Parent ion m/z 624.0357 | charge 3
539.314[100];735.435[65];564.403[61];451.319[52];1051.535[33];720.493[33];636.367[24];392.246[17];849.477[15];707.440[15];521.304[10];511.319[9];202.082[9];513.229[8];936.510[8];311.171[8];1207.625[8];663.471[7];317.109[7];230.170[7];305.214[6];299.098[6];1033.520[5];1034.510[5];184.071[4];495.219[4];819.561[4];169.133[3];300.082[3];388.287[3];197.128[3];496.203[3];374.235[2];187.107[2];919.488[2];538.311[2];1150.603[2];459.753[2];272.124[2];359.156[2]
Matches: {"(+304.21)-SFPVNSDVGVLK(+304.21)": "99%"}
Mods: a TMTpro tag on the N-terminus and a TMTpro tag on K12
Elemental formula: C73[13C]14H142N16[15N]4O24
Mass error: -0.2 ppm
Cleavages seen: 11 of 11
Observed mass: 1869.085 Da
Interpreted peaks:
* 169.13 = int PV-CO
* 184.07 = int NS-H2O
* 197.13 = int PV
* 202.08 = int NS
* 272.12 = int DVG
* 299.10 = int NSD-H2O
* 305.21 = tag ion
* 311.17 = int PVN
* 317.11 = int NSD
* 359.16 = int SDVG
* 392.25 = b1
* 451.32 = y1
* 513.23 = int PVNSD
* 521.30 = b2-H2O
* 539.31 = b2
* 564.40 = y2
* 636.37 = b3
* 663.47 = y3
* 707.44 = a4
* 720.49 = y4
* 735.44 = b4
* 819.56 = y5
* 849.48 = b5
* 919.49 = b6-NH3
* 936.51 = b6
* 1033.52 = b7-H2O
* 1034.51 = b7-NH3
* 1051.54 = b7
* 1150.60 = b8
* 1207.63 = b9

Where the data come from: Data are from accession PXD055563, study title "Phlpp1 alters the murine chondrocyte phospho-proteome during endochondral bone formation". Sample from Mus musculus. The sample: material: chondrocytes; extract: total protein (unenriched); fraction: 11. Digestion enzyme: trypsin. The measurements were made on Orbitrap Fusion Lumos.